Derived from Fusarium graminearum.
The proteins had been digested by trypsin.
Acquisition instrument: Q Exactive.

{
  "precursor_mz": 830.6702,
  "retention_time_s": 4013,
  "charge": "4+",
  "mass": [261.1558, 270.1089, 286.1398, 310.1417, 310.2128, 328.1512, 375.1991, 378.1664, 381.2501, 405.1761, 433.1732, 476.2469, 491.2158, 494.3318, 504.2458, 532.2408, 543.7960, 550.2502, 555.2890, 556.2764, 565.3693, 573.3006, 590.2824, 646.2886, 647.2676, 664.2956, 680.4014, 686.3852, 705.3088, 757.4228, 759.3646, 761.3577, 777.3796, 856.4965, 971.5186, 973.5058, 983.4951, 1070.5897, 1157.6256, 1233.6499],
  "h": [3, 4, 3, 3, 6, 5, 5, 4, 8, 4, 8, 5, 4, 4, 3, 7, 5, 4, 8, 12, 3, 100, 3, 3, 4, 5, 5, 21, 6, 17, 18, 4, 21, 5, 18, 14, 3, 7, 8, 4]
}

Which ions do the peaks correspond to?
y2 +NK 261.16; y3 +N 375.20; y4 +T 476.25; y5 +P 573.30; y6 +I 686.39; y7 +A 757.42; y8 +V 856.50; y9 +D 971.52; y10 +V 1070.59; y11 +Y 1233.65; b5 550.25; b6 +N 664.30; b7 +I 777.38; b9 +PV 973.51; b11 +IA 1157.63; y5-H2O 555.29; y5-NH3 556.28; b3-H2O 270.11; b4-H2O 433.17; b5-H2O 532.24; b6-H2O 646.29; b6-NH3 647.27; b7-H2O 759.36; SPT internal 286.14; PTE-H2O internal 310.14; IPV internal 310.21; PTE internal 328.15; YVD internal 378.17; PVIA internal 381.25; PTEY internal 491.22; PVIAL internal 494.33; PVIALA internal 565.37; PTEYV internal 590.28; PTEYVD internal 705.31

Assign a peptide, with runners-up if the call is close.
EASYVNIPVIALADTDSPTEYVDVAIPTNNK [almost certain, 99%]

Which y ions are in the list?
y2, y3, y4, y5, y6, y7, y8, y9, y10 and y11.

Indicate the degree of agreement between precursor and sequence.
The error is +0.3 ppm relative to the theoretical m/z of 830.6700.

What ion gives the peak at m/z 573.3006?
The peak at m/z 573.3006 is y5: the last 5 residues (PTNNK), charge 1+.